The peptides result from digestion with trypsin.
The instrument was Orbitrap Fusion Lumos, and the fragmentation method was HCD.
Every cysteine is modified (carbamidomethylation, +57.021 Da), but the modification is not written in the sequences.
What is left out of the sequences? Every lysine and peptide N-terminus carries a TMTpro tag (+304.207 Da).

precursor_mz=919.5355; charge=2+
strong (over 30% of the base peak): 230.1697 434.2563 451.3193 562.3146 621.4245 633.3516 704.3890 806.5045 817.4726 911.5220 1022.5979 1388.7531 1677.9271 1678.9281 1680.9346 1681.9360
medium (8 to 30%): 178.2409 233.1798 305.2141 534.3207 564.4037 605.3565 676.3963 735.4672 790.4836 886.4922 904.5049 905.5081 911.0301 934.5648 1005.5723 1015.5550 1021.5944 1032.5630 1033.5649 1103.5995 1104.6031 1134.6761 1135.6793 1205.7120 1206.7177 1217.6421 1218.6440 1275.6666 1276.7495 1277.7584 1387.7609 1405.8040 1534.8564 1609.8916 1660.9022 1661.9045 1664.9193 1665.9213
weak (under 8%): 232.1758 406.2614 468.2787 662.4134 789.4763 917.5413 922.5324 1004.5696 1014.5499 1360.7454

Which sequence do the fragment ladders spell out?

The precursor is at m/z 919.5355, its charge is 2+, and its neutral mass is 1837.056 Da.

With water plus a proton (19.018) as the starting point, the y ladder from the C-terminus reads:
y1 451.3193: +432.3015 = K(+304.21)
y2 564.4037: +113.0844 = L/I
y3 621.4245: +57.0208 = G
y4 735.4672: +114.0427 = N
y5 806.5045: +71.0373 = A
y6 934.5648: +128.0603 = Q
y7 1021.5944: +87.0296 = S
y8 1134.6761: +113.0817 = L/I
y9 1205.7120: +71.0359 = A
y10 1276.7495: +71.0375 = A
Remaining mass between the last y ion and MH+: 561.31 = possibly A + W, or E + Q, after taking off the terminal +304.21

Reading the b ions from the N-terminus, with a proton (1.007) as the start:
b1 434.2563: +433.2490 = E with the terminal +304.21
b2 562.3146: +128.0583 = Q
b3 633.3516: +71.0370 = A
b4 704.3890: +71.0374 = A
b5 817.4726: +113.0836 = L/I
b6 904.5049: +87.0323 = S
b7 1032.5630: +128.0581 = Q
b8 1103.5995: +71.0365 = A
b9 1217.6421: +114.0426 = N
Subtract the last b ion from the whole peptide (MH+, less water): 602.41 = unidentified residues

The matched peptide reads EQAALSQANGIK and has a calculated mass of 1837.055 Da. Caveat: nothing in these steps tells L from I.

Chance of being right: 99%
Fragment ions:
305.21  intact tag
406.26  a_1
434.26  b_1
451.32  y_1
534.32  a_2
562.31  b_2
564.40  y_2
605.36  a_3
621.42  y_3
633.35  b_3
676.40  a_4
704.39  b_4
735.47  y_4
789.48  y_5-17
806.50  y_5
817.47  b_5
886.49  b_6-18
904.50  b_6
917.54  y_6-17
934.56  y_6
1004.57  y_7-17
1014.55  b_7-18
1021.59  y_7
1032.56  b_7
1103.60  b_8
1104.60  b_8 isotope
1134.68  y_8
1205.71  y_9
1217.64  b_9
1276.75  y_10